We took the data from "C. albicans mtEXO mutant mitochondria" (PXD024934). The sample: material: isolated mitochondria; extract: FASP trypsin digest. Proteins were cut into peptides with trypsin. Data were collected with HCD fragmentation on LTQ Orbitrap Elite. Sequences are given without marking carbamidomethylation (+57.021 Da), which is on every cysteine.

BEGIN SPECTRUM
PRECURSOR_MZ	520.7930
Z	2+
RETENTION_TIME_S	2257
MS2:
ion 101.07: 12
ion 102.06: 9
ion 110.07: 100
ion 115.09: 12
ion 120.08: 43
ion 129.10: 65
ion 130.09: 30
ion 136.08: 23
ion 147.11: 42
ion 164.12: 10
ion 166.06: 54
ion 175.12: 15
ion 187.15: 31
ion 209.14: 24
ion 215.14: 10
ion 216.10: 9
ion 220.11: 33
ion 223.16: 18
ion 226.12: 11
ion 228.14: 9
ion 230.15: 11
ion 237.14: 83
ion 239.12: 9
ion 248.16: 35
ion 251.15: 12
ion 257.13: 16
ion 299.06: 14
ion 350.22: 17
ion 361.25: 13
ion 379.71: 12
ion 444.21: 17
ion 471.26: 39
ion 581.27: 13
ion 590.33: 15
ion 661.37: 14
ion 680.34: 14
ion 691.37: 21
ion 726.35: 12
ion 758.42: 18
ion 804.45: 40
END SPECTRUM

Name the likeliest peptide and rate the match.
VHINTDITK
Chance of being right: 0.99

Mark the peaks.
110.07 Imm-H; 129.10 y1-18; 130.09 y1-17; 147.11 y1; 187.15 internal IT-28; 209.14 a2; 215.14 internal IT; 216.10 internal NT; 223.16 internal HI-28; 228.14 internal IN; 230.15 y2-18; 237.14 b2; 248.16 y2; 251.15 internal HI; 350.22 b3; 361.25 y3; 444.21 internal INTD; 471.26 y8^2; 680.34 b6; 691.37 y6; 804.45 y7